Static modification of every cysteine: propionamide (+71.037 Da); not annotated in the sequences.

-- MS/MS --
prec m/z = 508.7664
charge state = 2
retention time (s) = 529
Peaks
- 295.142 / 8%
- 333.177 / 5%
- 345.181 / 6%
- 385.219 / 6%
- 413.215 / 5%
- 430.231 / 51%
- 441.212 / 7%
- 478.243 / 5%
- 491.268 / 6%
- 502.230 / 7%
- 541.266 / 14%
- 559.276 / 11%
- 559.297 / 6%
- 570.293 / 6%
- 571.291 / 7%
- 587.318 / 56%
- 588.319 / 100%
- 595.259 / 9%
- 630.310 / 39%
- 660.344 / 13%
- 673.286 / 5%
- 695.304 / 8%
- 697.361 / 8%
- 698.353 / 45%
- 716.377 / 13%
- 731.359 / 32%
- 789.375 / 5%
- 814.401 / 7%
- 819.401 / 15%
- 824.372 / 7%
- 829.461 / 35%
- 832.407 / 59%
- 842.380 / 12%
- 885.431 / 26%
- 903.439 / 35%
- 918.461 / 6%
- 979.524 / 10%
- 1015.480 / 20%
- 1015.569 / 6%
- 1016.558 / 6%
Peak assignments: y3 +ADK at 333.177 | y4 +P at 430.231 | y5 +E at 559.276 | y6 +A at 630.310 | y7 +T at 731.359 | y8 +T at 832.407 | y9 +A at 903.439 | y5-H2O at 541.266 | y8-H2O at 814.401 | y9-H2O at 885.431
Interpretation: IATTAEPADK (0.99)
Modified residues: none | Molecular formula: C43H73N11O17 | Theoretical neutral mass: 1015.5186 Da | Precursor error: -0.3 ppm | Bonds covered: 7 of 9 | Protein match: Dystonin (DST, Q03001) | Precursor neutral mass: 1015.518 Da | Order taken from the database: A8-K10

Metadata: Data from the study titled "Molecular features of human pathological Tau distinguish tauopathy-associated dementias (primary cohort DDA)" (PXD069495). Biological source: Homo sapiens. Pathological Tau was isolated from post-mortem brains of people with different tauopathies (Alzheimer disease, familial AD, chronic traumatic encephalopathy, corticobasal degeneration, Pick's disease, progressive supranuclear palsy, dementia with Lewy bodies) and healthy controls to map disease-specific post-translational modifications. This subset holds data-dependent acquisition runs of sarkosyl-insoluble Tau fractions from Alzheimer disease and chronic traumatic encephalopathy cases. The digesting enzyme was trypsin. Data acquired on timsTOF Pro.